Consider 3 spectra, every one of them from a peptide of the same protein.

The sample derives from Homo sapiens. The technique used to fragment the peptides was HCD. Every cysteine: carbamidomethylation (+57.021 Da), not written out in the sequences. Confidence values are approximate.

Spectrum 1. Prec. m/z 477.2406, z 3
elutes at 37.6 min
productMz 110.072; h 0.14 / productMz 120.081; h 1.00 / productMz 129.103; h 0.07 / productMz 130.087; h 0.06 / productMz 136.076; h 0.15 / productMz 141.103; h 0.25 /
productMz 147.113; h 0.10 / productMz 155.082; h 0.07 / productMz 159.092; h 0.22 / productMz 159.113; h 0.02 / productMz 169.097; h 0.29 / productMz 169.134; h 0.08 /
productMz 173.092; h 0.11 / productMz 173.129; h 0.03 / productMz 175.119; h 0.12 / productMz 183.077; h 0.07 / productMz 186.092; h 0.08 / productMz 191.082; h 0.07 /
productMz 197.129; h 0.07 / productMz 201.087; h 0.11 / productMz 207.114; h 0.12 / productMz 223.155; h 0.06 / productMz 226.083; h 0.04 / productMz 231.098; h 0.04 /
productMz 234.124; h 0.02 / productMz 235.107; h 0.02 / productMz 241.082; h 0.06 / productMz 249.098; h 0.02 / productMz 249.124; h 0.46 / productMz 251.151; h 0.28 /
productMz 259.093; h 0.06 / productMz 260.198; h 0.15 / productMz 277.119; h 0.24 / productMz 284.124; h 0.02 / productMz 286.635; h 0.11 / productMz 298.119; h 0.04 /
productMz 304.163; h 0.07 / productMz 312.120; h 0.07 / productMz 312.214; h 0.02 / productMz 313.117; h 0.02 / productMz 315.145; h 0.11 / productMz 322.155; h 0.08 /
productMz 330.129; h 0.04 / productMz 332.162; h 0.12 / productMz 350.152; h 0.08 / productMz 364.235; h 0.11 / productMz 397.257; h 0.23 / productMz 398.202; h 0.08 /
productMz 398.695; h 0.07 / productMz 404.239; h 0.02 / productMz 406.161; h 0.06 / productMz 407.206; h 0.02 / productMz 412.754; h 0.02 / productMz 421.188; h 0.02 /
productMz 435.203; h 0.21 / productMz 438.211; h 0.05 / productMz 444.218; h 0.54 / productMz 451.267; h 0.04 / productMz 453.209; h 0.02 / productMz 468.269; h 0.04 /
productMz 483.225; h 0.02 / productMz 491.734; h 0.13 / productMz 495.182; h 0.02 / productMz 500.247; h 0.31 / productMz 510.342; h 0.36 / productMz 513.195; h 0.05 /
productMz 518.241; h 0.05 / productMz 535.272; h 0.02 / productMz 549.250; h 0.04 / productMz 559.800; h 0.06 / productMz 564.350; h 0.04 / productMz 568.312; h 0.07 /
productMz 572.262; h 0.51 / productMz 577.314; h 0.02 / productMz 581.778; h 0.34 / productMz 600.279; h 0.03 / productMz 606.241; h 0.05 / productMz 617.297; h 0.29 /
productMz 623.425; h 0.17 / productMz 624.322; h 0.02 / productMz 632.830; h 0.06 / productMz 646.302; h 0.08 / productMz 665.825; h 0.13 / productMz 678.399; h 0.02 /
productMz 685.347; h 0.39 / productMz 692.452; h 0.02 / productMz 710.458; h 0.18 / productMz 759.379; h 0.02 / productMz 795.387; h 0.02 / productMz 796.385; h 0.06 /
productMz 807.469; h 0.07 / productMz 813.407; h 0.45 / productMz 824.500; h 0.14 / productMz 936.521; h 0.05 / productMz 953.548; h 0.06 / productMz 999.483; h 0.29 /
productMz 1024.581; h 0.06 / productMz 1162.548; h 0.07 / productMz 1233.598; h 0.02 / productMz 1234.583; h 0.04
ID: VPAYWQIHMER (almost certain)
Peak identities: 110.072 imm(H) | 136.076 imm(Y) | 159.092 imm(W) | 169.134 a2 | 175.119 y1 | 197.129 b2 | 286.635 y4^2+ | 304.163 y2 | 332.162 PAY internal | 398.202 y6-H2O^2+ | 398.695 y6-NH3^2+ | 407.206 y6^2+ | 421.188 AYW internal | 435.203 y3 | 444.218 y10^3+ | 491.734 y7-NH3^2+ | 500.247 y7^2+ | 518.241 PAYW internal | 549.250 AYWQ internal | 572.262 y4 | 581.778 y8^2+ | 646.302 PAYWQ internal | 665.825 y10^2+ | 685.347 y5 | 759.379 PAYWQI internal | 796.385 y6-NH3 | 813.407 y6 | 999.483 y7 | 1162.548 y8 | 1233.598 y9

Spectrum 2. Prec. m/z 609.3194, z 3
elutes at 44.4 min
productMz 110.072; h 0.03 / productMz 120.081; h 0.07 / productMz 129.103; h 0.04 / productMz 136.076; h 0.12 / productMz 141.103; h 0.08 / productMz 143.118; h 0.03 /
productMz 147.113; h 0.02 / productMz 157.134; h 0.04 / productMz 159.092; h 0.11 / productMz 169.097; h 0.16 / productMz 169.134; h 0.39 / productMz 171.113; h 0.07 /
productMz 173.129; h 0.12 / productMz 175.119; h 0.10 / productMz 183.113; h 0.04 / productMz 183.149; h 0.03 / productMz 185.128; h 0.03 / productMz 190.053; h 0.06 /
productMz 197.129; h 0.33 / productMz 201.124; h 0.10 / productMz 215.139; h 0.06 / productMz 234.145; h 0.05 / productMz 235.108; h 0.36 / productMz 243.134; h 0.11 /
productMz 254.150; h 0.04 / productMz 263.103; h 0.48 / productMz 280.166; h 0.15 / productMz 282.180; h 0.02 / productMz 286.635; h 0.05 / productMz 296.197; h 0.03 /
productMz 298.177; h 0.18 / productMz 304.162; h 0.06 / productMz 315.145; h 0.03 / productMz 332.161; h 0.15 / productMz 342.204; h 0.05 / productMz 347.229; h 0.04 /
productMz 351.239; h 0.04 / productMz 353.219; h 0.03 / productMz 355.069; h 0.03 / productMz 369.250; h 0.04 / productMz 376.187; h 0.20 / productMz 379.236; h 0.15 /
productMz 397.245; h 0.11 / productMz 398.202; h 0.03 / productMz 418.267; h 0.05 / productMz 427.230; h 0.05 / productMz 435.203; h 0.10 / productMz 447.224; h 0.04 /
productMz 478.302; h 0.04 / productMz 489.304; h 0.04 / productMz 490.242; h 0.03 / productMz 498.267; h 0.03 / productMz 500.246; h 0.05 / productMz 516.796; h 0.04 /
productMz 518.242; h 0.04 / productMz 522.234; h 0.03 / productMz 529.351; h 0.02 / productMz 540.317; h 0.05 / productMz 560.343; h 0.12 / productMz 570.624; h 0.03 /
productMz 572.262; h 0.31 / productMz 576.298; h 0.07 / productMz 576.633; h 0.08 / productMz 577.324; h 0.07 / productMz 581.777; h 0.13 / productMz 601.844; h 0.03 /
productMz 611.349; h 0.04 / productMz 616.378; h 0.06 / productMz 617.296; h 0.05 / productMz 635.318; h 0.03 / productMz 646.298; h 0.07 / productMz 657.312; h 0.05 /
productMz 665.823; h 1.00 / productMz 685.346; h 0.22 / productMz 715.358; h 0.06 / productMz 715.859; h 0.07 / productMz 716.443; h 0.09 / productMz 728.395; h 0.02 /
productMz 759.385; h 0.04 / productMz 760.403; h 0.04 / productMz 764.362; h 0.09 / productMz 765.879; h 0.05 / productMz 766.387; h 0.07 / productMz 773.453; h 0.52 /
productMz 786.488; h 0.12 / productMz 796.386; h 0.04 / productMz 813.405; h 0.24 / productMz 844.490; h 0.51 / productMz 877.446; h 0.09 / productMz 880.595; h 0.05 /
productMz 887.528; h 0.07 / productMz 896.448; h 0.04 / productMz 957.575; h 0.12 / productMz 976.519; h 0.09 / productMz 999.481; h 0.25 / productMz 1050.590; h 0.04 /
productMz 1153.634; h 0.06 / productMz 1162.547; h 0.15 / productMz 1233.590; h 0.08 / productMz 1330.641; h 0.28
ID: VPVTVPAYWQIHMER (almost certain)
Peak identities: 110.072 imm(H) | 136.076 imm(Y) | 141.103 PA-CO internal | 159.092 imm(W) | 169.097 PA internal | 169.134 a2 | 173.129 VT-CO internal | 175.119 y1 | 183.113 VT-H2O internal | 197.129 b2 | 201.124 VT internal | 235.108 AY internal | 280.166 PVT-H2O internal | 286.635 y4^2+ | 296.197 b3 | 298.177 PVT internal | 304.162 y2 | 315.145 WQ internal | 332.161 PAY internal | 369.250 a4 | 379.236 b4-H2O | 397.245 b4 | 398.202 y6-H2O^2+ | 435.203 y3 | 478.302 b5-H2O | 500.246 y7^2+ | 518.242 PAYW internal | 572.262 y4 | 576.298 y14^3+ | 576.633 y14^3+ iso1 | 581.777 y8^2+ | 617.296 y9^2+ | 646.298 PAYWQ internal | 657.312 y10-NH3^2+ | 665.823 y10^2+ | 685.346 y5 | 715.358 y11^2+ | 715.859 y11^2+ iso1 | 759.385 PAYWQI internal | 765.879 y12^2+ | 766.387 y12^2+ iso1 | 796.386 y6-NH3 | 813.405 y6 | 999.481 y7 | 1162.547 y8 | 1233.590 y9 | 1330.641 y10

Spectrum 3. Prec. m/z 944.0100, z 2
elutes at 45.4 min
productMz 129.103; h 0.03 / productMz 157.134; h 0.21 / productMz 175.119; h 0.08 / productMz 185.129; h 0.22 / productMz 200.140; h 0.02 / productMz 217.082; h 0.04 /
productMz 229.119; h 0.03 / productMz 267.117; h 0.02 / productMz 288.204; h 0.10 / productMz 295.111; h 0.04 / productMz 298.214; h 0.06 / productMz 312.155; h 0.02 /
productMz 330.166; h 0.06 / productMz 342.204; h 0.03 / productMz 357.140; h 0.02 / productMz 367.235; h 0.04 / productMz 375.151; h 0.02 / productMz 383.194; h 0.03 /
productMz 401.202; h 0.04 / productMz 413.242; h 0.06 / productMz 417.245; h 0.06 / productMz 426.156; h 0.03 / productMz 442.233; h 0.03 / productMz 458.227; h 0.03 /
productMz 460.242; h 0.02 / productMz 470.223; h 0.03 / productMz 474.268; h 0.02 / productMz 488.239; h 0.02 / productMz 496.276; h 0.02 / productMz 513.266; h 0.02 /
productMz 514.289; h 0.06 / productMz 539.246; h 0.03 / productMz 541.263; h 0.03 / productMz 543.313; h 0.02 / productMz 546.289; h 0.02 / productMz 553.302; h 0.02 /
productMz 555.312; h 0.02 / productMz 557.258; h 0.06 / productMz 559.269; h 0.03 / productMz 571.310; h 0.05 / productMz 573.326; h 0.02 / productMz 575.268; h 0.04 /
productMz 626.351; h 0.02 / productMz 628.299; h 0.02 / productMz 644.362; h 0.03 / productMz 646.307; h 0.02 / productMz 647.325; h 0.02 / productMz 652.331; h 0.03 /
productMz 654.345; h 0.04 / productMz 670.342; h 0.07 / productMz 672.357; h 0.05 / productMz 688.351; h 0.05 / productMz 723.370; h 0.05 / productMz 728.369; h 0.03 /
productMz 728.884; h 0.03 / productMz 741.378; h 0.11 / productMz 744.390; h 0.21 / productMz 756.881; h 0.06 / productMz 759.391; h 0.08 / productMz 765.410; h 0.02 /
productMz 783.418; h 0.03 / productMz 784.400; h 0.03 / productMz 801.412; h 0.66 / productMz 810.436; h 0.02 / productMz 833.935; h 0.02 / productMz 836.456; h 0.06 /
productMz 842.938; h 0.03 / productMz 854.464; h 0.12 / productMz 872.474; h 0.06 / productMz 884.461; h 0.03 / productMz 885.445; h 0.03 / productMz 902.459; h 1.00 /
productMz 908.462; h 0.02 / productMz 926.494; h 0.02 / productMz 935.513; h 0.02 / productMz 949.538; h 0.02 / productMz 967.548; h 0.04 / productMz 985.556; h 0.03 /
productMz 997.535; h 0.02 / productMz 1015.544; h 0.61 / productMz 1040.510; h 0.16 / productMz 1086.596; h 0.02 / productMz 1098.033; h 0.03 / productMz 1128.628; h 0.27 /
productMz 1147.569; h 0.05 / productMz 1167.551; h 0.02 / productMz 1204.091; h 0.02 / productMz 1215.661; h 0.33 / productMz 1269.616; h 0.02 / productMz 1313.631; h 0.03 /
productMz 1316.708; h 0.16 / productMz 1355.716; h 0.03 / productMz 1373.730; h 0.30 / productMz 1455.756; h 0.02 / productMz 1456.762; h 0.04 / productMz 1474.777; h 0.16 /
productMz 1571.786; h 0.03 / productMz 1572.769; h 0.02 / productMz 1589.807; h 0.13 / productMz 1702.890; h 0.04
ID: AILDTGTSLITGPTEEIR (almost certain)
Peak identities: 157.134 a2 | 175.119 y1 | 185.129 b2 | 217.082 DT internal | 229.119 LD internal | 288.204 y2 | 298.214 b3 | 312.155 LDT-H2O internal | 330.166 LDT internal | 342.204 ILD internal | 375.151 DTGT internal | 413.242 b4 | 417.245 y3 | 496.276 b5-H2O | 514.289 b5 | 543.313 a6 | 546.289 y4 | 553.302 b6-H2O | 571.310 b6 | 644.362 a7 | 654.345 b7-H2O | 672.357 b7 | 728.884 y14-H2O^2+ | 741.378 b8-H2O | 744.390 y6 | 759.391 b8 | 801.412 y7 | 842.938 y16-H2O^2+ | 854.464 b9-H2O | 872.474 b9 | 902.459 y8 | 967.548 b10-H2O | 985.556 b10 | 997.535 y9-H2O | 1015.544 y9 | 1086.596 b11 | 1128.628 y10 | 1215.661 y11 | 1316.708 y12 | 1355.716 y13-H2O | 1373.730 y13 | 1456.762 y14-H2O | 1474.777 y14 | 1571.786 y15-H2O | 1572.769 y15-NH3 | 1589.807 y15 | 1702.890 y16

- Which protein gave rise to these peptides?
  Napsin-A (NAPSA, O96009).

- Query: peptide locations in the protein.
  VPVTVPAYWQIHMER (250-264), VPAYWQIHMER (254-264), AILDTGTSLITGPTEEIR (280-297).

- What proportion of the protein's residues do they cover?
  33 of 420 amino acid residues (8%).